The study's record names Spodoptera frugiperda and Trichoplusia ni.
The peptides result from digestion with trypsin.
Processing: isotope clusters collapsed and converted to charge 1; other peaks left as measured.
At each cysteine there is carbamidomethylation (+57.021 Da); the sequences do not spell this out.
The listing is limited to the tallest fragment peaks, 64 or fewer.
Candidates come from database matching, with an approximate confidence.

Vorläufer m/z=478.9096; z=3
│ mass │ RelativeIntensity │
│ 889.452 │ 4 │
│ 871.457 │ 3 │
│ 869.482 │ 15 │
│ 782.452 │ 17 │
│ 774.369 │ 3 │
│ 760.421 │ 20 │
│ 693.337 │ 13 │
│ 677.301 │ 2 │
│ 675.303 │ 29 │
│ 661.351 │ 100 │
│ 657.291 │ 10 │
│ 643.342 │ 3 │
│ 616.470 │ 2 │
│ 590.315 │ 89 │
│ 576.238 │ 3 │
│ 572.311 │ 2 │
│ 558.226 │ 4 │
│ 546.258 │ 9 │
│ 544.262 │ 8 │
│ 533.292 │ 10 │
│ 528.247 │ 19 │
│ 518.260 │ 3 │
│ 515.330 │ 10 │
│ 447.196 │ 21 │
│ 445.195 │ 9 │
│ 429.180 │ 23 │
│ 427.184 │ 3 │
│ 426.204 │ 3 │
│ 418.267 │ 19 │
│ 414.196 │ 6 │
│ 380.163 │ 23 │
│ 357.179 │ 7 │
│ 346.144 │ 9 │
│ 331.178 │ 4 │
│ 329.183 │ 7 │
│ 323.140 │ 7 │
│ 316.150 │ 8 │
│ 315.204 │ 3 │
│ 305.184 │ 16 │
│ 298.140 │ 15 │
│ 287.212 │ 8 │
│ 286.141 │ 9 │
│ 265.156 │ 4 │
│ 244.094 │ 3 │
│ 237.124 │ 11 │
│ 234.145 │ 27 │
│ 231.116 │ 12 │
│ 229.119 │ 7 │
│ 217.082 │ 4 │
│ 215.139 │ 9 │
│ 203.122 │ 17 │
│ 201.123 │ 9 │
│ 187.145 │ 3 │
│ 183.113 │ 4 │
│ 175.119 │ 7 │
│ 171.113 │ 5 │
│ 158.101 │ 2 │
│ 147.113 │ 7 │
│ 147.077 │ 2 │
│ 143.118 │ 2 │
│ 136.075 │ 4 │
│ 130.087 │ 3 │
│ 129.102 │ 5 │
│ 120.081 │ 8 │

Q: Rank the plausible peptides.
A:
1. MVDTVEVAGDLASK (99%)

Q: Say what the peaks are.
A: 129.102 y1-H2O, 130.087 y1-NH3, 143.118 int(VA-CO), 147.113 y1, 171.113 int(VA), 201.123 y4-NH3++, 203.122 a2, 217.082 int(DT), 229.119 int(VE), 231.116 b2, 234.145 y2, 244.094 int(AGD), 286.141 int(GDL), 298.140 int(VDT-H2O), 305.184 y3, 316.150 int(VDT), 331.178 y7++, 346.144 b3, 357.179 int(EVAG), 418.267 y4, 429.180 b4-H2O, 445.195 int(DTVE), 447.196 b4, 528.247 b5-H2O, 533.292 y5, 546.258 b5, 572.311 y6-H2O, 590.315 y6, 643.342 y7-H2O, 657.291 b6-H2O, 661.351 y7, 675.303 b6, 760.421 y8, 774.369 b7, 871.457 y9-H2O, 889.452 y9